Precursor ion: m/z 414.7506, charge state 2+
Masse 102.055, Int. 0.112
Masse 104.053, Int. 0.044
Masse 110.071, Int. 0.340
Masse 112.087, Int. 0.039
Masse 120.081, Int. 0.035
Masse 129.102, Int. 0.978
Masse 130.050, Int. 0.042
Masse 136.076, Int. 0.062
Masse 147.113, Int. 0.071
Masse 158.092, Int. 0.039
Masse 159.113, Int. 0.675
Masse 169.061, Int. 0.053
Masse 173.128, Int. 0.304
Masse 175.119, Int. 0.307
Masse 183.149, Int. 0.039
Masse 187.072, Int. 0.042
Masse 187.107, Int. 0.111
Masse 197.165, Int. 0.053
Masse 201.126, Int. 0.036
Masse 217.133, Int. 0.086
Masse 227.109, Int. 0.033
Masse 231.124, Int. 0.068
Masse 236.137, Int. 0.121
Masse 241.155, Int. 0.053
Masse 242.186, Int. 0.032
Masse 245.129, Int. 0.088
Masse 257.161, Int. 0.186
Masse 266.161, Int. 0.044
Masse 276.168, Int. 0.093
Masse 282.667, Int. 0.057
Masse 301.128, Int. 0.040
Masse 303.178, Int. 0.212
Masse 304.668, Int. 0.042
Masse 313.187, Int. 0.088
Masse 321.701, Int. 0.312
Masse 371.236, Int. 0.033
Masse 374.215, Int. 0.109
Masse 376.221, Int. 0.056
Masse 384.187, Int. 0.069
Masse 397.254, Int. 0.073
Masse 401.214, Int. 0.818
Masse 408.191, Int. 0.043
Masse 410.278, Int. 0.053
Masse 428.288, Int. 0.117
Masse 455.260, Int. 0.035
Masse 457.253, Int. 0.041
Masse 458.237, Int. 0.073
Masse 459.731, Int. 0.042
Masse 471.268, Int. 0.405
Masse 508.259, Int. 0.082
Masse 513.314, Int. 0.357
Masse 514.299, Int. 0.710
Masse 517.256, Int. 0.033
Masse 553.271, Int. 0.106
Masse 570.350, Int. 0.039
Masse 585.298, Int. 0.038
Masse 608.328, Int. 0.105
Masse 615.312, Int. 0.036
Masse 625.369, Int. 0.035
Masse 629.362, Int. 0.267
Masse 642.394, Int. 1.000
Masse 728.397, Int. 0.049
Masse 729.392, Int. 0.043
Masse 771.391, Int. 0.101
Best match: SVKLPER (confidence 99%)
Modifications: none
Formula: C36H65N11O11
Precursor error: +0.2 ppm
Matched intensity: 46%
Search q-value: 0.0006
Protein: Beta-galactosidase (Amuc_0771, B2UQ71)
Position in protein: 472-478
Taxon: Akkermansia muciniphila
Order not shown by the fragments: P5-E6
Fragment assignments: 102.055 = immonium E, 112.087 = immonium R-NH3, 158.092 = y1-NH3, 159.113 = a2, 175.119 = y1, 187.107 = b2, 242.186 = internal KL, 313.187 = y5-NH3 2+, 321.701 = y5 2+, 371.236 = y6 2+, 384.187 = y3-NH3, 401.214 = y3, 410.278 = b4-H2O, 428.288 = b4, 514.299 = y4, 625.369 = y5-NH3, 642.394 = y5

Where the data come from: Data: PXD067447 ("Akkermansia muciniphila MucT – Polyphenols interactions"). Sample from Akkermansia muciniphila ATCC BAA-835. Cell pellets lysed by sonication in Tris buffer, proteins reduced, alkylated and trypsin digested; peptides analysed by nanoLC-MS/MS on an nLC1000 with an Orbitrap Exploris 480. Conditions of this sample: strain: MucT (ATCC BAA-835); material: cells; medium: basal medium; treatment: vehicle control; time: 12 h. Digestion of the proteins employed trypsin. Instrument: Orbitrap Exploris 480 (fragmentation by HCD).